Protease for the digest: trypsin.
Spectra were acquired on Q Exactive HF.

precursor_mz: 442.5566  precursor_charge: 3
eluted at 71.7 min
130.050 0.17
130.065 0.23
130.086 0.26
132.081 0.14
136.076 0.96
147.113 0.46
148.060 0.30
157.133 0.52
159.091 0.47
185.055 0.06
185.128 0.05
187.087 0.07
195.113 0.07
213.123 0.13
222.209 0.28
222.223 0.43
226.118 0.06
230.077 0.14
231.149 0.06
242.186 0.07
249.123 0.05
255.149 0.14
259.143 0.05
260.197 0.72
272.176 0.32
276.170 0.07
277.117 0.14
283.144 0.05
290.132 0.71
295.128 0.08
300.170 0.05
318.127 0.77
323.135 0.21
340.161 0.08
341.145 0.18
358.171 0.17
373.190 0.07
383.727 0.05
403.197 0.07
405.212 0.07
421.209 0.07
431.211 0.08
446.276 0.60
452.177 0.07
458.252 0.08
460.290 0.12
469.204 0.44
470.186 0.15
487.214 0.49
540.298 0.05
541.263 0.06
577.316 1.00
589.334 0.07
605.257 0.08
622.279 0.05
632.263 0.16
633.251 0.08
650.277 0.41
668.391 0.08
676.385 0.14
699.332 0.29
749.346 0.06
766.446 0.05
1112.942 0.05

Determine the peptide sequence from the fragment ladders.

Precursor (3+) at m/z 442.5566: neutral mass 1324.648 Da.

y ladder, read from the C-terminal end, beginning with water plus a proton (19.018):
y1 147.113: +128.095 = K
y2 260.197: +113.084 = L/I
y3 446.276: +186.079 = W
y4 577.316: +131.040 = M
y5 676.385: +99.069 = V
Subtract the last y ion from the whole peptide (MH+): 649.27 = an unassigned stretch

In the b series, reading runs from the N-terminus and begins at a proton (1.007):
b2 230.077: +229.070 = a gap that fits D + N (order open)
b3 358.171: +128.094 = K
b4 487.214: +129.043 = E
b5 650.277: +163.063 = Y
b6 749.346: +99.069 = V

That gives [229.070]KEYVMWLK; these steps do not settle the rest. I and L are not distinguished.

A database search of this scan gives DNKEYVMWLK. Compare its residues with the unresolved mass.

The gap of 229.070 is DN, calculated 229.070.
Its calculated mass is 1324.649 Da, and the precursor gives 1324.648.

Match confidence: 0.99
Marked peaks:
130.086 → y(1)-NH3
136.076 → Y immonium
147.113 → y(1)
159.091 → W immonium
230.077 → b(2)
242.186 → y(2)-H2O
260.197 → y(2)
272.176 → internal WL-CO
290.132 → internal MW-CO
300.170 → internal WL
318.127 → internal MW
340.161 → b(3)-H2O
341.145 → b(3)-NH3
358.171 → b(3)
403.197 → internal KEY-H2O
421.209 → internal KEY
431.211 → internal MWL
446.276 → y(3)
469.204 → b(4)-H2O
470.186 → b(4)-NH3
487.214 → b(4)
577.316 → y(4)
622.279 → a(5)
632.263 → b(5)-H2O
633.251 → b(5)-NH3
650.277 → b(5)
676.385 → y(5)
749.346 → b(6)